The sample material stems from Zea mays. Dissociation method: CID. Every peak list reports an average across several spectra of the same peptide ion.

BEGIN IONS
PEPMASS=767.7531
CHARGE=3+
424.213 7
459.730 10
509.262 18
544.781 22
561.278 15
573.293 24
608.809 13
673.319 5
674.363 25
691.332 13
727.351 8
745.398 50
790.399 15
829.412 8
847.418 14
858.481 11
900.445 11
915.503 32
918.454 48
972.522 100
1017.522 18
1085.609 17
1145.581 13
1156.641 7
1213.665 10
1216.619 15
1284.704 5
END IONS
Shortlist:
* YGAGTGLAVGAVAGALGGLAIDEAVK, 0.99
Chemical formula: C102H169N27O33
Monoisotopic mass: 2300.2376 Da
Share of listed intensity explained: 81%
Cleavages seen: 14 of 25
Residues the ladder does not order: Y1-A8, D22-K26
Ions assigned:
y5: 561.28
b8-H2O: 673.32
y6: 674.36
b8: 691.33
y7: 745.40
b9: 790.40
b10-H2O: 829.41
b10: 847.42
y8: 858.48
b11-H2O: 900.45
y9: 915.50
b11: 918.45
y10: 972.52
b12: 1017.52
y11: 1085.61
b14: 1145.58
y12: 1156.64
y13: 1213.67
b15: 1216.62
y14: 1284.70